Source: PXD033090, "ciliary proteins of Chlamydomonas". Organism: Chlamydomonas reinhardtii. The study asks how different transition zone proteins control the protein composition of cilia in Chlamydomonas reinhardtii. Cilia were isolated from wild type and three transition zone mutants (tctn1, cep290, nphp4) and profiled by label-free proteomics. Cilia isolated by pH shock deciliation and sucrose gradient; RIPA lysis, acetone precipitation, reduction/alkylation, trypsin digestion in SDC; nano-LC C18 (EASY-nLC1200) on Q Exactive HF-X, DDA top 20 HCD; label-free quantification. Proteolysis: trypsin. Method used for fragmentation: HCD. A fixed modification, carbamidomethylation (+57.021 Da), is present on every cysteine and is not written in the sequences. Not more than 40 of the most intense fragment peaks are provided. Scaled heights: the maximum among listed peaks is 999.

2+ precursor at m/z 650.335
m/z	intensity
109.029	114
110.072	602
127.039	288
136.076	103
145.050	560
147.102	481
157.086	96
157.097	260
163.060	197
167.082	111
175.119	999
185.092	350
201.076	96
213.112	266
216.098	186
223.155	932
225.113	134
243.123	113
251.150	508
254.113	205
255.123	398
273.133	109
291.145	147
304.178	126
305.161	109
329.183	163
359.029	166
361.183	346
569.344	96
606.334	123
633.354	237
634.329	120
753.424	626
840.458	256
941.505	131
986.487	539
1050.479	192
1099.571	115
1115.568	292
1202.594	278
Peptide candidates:
1. PSSSTSPSPSPIR | 99%
Mods: none; Elemental formula: C54H90N16O21; Cleavages seen: 7 of 12
Peak identities:
y1	175.119
y5	569.344
y7	753.424
y8	840.458
y9	941.505
y11	1115.568
y12	1202.594
b2	185.092
b2-18	167.082
b3-18	254.113
a2	157.097